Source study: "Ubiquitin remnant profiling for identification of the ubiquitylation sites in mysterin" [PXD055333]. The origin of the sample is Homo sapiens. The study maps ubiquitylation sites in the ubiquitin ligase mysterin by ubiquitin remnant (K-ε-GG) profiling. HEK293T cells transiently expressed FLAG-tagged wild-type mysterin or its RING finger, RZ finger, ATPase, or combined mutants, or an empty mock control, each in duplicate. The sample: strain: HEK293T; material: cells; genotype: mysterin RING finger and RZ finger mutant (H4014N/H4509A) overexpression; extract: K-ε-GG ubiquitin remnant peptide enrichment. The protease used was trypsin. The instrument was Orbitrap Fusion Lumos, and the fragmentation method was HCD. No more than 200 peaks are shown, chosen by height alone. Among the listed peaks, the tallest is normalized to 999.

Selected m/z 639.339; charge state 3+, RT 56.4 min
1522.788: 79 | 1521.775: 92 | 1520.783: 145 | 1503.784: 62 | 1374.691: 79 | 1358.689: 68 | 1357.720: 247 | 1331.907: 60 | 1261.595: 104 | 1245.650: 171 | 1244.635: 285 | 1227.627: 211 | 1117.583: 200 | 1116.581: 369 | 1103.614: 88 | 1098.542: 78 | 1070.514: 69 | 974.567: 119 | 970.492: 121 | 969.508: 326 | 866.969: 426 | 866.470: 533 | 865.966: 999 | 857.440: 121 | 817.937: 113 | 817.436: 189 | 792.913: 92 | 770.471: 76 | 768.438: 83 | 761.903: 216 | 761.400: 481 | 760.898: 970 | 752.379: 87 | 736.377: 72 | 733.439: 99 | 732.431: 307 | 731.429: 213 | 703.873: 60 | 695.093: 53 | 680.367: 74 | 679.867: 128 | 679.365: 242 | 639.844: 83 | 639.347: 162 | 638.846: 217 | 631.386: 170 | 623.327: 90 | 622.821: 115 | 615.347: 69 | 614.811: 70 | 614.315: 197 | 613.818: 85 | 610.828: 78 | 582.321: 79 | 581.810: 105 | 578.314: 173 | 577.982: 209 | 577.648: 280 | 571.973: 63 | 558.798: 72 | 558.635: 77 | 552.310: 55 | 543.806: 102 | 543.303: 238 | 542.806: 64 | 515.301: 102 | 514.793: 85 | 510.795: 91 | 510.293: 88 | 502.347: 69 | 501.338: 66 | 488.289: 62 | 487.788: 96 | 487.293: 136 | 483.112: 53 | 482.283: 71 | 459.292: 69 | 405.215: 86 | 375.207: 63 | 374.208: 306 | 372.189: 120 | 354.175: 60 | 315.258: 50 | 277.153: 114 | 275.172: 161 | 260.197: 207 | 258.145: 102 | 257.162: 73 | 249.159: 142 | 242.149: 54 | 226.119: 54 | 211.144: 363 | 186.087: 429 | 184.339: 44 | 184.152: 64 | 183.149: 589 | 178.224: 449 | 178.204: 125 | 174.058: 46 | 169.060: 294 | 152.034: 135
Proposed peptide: GQPIYIQFSNHK[GG]ELK - probable
Modifications: a diglycine remnant of ubiquitin on K12
Molecular formula: C87H134N24O25
Monoisotopic mass: 1914.9952 Da
Backbone bonds with an ion: 10 of 14
Source protein: Polypyrimidine tract-binding protein 1 (PTBP1, P26599)
Location: 123-137
Protein's organism: Homo sapiens
Measured neutral mass: 1914.995 Da
Order not fixed by the main ion series: G1-Q2, S9-N10, K12-E13, L14-K15
Fragment ions: y_2 260.197, y_4 631.386, y_5 768.438, y_7 969.508, y_8 1116.581, y_8++ 558.798, y_9 1244.635, y_9++ 622.821, y_10 1357.720, y_10++ 679.365, y_11 1520.783, y_11++ 760.898, y_12++ 817.436, y_13++ 865.966, y_13+++ 577.648, b_2 186.087, y_9-NH3 1227.627, y_9-H2O++ 613.818, y_9-NH3++ 614.315, y_11-NH3++ 752.379, y_13-NH3++ 857.440, b_2-NH3 169.060, int(PI-CO) 183.149, int(PI) 211.144, int(QP) 226.119, int(IQ) 242.149, int(IY-CO) 249.159, int(IY) 277.153, int(K[GG]E-H2O) 354.175, int(K[GG]E) 372.189, int(PIY) 374.208, int(YIQ) 405.215, int(PIYI) 487.293, int(PIYIQ) 615.347, int(PI-CO) iso1 184.152, int(PIY) iso1 375.207, y_13+++ iso1 577.982, y_13+++ iso2 578.314, y_9-NH3++ iso1 614.811, y_9++ iso1 623.327, y_10++ iso1 679.867, y_10++ iso2 680.367, y_11++ iso1 761.400, y_11++ iso2 761.903, y_12++ iso1 817.937, y_13++ iso1 866.470, y_13++ iso2 866.969, y_8 iso1 1117.583, y_11 iso1 1521.775, y_11 iso2 1522.788